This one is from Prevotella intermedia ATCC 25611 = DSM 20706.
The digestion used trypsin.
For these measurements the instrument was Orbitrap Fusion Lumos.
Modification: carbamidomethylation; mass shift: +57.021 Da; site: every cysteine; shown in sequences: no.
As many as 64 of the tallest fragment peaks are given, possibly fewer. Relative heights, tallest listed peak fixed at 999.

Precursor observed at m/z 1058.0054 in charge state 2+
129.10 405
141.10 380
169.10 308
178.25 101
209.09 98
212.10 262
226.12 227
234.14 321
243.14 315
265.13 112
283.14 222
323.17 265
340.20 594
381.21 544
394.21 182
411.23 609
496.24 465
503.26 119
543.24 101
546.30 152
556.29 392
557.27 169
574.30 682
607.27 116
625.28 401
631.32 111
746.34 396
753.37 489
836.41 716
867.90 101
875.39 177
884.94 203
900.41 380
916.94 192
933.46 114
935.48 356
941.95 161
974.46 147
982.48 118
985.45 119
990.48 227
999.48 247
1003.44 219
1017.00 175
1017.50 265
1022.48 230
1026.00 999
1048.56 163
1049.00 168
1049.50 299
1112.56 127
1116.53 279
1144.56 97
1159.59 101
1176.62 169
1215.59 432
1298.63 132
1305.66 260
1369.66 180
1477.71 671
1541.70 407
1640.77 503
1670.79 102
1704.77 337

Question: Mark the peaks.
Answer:
mz,ion
234.14,y2
381.21,y3
496.24,y4
625.28,y5
753.37,y6
900.41,y7
999.48,y8
1112.56,y9
1369.66,y11
1541.70,y13
1704.77,y14
916.94,y15++
1022.48,y17++
169.10,b2
283.14,b3
411.23,b4
574.30,b5
631.32,b6
746.34,b7
875.39,b8
1003.44,b9
1116.53,b10
1215.59,b11
867.90,b15++
129.10,y1-H2O
607.27,y5-H2O
836.41,y7-CH4SO
935.48,y8-CH4SO
1048.56,y9-CH4SO
1176.62,y10-CH4SO
1305.66,y11-CH4SO
1477.71,y13-CH4SO
1640.77,y14-CH4SO
884.94,y15-CH4SO++
990.48,y17-CH4SO++
265.13,b3-H2O
394.21,b4-NH3
556.29,b5-H2O
557.27,b5-NH3
1298.63,b12-CH4SO
1670.79,b15-CH4SO
141.10,a2
546.30,a5
1026.00,prec-CH4SO++
1049.00,prec-H2O++
1049.50,prec-NH3++
212.10,internal-PN
243.14,internal-NK
340.20,internal-PNK
503.26,internal-PNKY

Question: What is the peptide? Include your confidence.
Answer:
  APNKYGDEQLVM(+15.99)KEDFSK (confidence 0.99)

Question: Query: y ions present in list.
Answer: y2, y3, y4, y5, y6, y7, y8, y9, y11, y13, y14, y15 and y17.